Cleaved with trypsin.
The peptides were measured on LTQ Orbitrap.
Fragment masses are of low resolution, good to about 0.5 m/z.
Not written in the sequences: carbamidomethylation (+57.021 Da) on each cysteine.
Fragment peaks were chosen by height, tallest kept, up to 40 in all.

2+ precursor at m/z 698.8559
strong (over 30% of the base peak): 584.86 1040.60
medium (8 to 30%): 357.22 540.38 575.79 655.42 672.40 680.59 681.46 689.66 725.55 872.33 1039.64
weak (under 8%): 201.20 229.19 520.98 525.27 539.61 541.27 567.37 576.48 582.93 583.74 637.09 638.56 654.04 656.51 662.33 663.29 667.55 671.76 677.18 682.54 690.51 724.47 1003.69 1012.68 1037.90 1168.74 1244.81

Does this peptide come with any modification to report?
Yes, a heavy SILAC label on K13.

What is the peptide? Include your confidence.
#1 DIQPAFSADDIAK[Label:13C(6)] (confidence 99%)

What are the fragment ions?
567.37 is y5 | 638.56 is y6 +A | 725.55 is y7 +S | 872.33 is y8 +F | 1040.60 is y10 +PA | 520.98 is y10²⁺ | 1168.74 is y11 +Q | 584.86 is y11²⁺ | 229.19 is b2 +DI | 357.22 is b3 +Q | 525.27 is b5 +PA | 672.40 is b6 +F | 1244.81 is b12 | 575.79 is y11-H2O²⁺ | 655.42 is b6-NH3 | 201.20 is a2 | 689.66 is prec-H2O²⁺ | 656.51 is b6-NH3 isotope

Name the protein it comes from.
DNA replication licensing factor MCM3 (Mcm3, P25206), residues 271 to 283.

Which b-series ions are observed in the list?
b2, b3, b5, b6 and b12.